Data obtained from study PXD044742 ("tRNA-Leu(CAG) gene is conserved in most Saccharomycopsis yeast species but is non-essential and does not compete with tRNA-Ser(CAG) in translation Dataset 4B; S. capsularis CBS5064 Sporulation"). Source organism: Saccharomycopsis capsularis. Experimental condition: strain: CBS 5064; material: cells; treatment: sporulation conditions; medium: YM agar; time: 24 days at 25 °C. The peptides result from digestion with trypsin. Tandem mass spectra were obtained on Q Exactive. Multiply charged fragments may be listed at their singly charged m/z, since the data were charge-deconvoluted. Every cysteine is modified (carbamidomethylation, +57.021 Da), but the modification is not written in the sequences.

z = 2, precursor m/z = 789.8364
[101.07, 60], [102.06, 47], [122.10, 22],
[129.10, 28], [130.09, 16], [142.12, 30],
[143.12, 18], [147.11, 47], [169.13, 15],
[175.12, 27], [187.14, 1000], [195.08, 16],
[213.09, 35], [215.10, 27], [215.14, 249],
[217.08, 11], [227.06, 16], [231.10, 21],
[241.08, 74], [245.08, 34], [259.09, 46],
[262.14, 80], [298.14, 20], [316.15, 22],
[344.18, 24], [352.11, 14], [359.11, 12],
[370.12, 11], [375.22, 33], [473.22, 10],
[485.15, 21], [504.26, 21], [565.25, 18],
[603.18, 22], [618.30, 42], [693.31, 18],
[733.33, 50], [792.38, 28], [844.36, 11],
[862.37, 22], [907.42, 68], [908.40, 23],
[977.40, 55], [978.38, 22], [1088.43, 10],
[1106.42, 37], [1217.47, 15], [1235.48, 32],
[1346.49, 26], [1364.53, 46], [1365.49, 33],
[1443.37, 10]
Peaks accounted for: 147.11 y1 | 262.14 y2 | 375.22 y3 | 504.26 y4 | 618.30 y5 | 733.33 y6 | 862.37 y7 | 977.40 y8 | 1106.42 y9 | 1235.48 y10 | 1364.53 y11 | 215.14 b2 | 344.18 b3 | 473.22 b4 | 129.10 y1-H2O | 130.09 y1-NH3 | 844.36 y7-H2O | 1088.43 y9-H2O | 1217.47 y10-H2O | 1346.49 y11-H2O | 187.14 a2 | 217.08 internal-ED-CO | 227.06 internal-ED-H2O | 231.10 internal-EE-CO | 241.08 internal-EE-H2O | 245.08 internal-ED | 259.09 internal-EE | 359.11 internal-EDN | 102.06 imm E
Candidates:
1) TIEEEDEDNELDK	99%
Calculated monoisotopic mass: 1577.6581 Da
Explained intensity: 78%
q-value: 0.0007